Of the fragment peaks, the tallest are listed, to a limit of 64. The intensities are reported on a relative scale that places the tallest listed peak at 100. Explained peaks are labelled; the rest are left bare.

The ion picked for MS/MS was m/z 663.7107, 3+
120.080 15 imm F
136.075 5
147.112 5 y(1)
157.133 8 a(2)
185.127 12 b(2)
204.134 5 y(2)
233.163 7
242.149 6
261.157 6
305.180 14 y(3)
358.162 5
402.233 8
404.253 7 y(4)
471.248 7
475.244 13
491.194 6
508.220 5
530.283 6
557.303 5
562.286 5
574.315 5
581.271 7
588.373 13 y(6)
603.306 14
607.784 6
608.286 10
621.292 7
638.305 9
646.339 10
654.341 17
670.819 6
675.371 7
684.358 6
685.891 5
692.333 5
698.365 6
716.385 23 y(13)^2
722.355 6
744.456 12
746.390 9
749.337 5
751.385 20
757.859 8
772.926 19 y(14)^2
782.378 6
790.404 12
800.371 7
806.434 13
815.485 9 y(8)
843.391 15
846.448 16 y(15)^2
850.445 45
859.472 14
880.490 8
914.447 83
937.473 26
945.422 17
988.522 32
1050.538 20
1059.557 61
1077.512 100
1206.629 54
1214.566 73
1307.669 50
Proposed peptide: IALFLTEEEKNIAIVTGK
ID confidence: highly likely
PTMs: none
Intensity explained: 14%
Backbone bonds with an ion: 10 of 17
Stretches of unproven order: I1-A2, T6-K10, N11-I12, A13-I14
Probably mixed in: FGVGDGELHYYLYNWR/3 at m/z 663.64, with 638.305 [y(4)] | 751.385 [y(5)] | 914.447 [y(6)] | 1077.512 [y(7)] | 1214.566 [y(8)]

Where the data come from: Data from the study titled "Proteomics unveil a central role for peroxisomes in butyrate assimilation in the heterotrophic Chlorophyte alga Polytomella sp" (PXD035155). This one is from Polytomella sp. SAG 198.80. Experimental condition: strain: SAG 198.80; material: cells; medium: HAP medium with acetate (1 gC/L); time: exponential growth phase. The proteins had been digested by trypsin. Instrument used: Q Exactive HF.